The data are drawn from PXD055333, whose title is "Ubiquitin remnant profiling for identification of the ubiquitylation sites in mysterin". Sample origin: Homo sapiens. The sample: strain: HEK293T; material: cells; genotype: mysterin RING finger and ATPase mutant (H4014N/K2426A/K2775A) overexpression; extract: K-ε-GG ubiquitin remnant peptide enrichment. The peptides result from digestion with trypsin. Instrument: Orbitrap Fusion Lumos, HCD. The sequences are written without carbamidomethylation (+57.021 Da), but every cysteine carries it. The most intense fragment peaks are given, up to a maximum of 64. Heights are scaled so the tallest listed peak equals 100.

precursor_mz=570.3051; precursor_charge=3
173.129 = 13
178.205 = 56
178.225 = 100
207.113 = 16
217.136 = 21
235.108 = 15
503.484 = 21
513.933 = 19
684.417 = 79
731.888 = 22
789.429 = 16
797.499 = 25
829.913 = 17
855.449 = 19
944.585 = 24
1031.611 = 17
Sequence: ESNTVFSFLGLK[GG]PR [90%]
Precursor mass error: -0.6 ppm | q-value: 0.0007 | Taxon: Homo sapiens | Observed mass: 1707.893 Da
Fragment assignments: 684.417: y5 | 797.499: y6 | 944.585: y7 | 1031.611: y8